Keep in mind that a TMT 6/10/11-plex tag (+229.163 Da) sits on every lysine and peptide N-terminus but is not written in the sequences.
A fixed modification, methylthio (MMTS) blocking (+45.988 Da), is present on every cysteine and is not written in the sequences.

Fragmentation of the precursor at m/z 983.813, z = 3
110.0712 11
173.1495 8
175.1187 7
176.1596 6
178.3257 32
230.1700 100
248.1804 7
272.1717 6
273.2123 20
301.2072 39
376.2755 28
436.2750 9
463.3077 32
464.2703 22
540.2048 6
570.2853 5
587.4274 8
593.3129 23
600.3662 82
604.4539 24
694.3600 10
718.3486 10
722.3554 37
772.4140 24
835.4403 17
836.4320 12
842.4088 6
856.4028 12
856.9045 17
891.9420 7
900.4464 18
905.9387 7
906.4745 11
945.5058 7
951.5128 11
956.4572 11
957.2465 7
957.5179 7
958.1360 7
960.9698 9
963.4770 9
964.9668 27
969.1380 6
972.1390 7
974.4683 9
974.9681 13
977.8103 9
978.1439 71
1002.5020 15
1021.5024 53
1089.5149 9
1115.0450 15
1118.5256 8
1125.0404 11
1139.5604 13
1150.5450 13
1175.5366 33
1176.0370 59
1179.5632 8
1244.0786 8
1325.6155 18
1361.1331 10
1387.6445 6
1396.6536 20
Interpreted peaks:
ion	m/z
y1 +K	376.2755
y2 +S	463.3077
y3 +H	600.3662
y5 +GD	772.4140
y7 +TE	1002.5020
y8 +H	1139.5604
y8 2+	570.2853
y13 2+	900.4464
y14 2+ +E	964.9668
b1 +A	301.2072
b2 +Y	464.2703
b3 +E	593.3129
b4 +E	722.3554
b5 +I	835.4403
b6 +A	906.4745
b7 +D	1021.5024
b8 +E	1150.5450
b10 2+ +ER	718.3486
b12 2+ +FE	856.4028
b13 2+ +V	905.9387
b14 2+ +H	974.4683
b16 2+ +TE	1089.5149
b18 2+ +GD	1175.5366
y13-NH3 2+	891.9420
y14-NH3 2+	956.4572
a1	273.2123
a2	436.2750
a4	694.3600
parent-H2O 3+	977.8103
parent-NH3 3+	978.1439
imm H	110.0712
tag ion	230.1700
b12 2+ isotope	856.9045
b14 2+ isotope	974.9681
b18 2+ isotope	1176.0370
Hits:
  AYEEIADEERFEVHTEGDHSK 99%
Mods: only the fixed ones | Chemical formula: C122[13C]8H195N31[15N]2O45 | Theoretical neutral mass: 2948.4194 Da | Intensity explained: 75% | Cleavages seen: 16 of 20 | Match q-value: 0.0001 | From protein: Myomesin 2 (Myom2, Q14BI5) | Protein's organism: Mus musculus | Neutral mass: 2948.417 Da | Residues the ladder does not order: E9-R10, F11-E12, T15-E16, G17-D18

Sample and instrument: The specimen is from Mus musculus. Sample conditions: strain: C57BL/6J; material: quadriceps muscle; extract: TiO2 phosphopeptide enrichment (acetyl-lysine flow-through); sex: male; mixed groups: young, aged, aged + Corylin, pooled reference. The digesting enzyme was trypsin. Recorded on Orbitrap Fusion Lumos.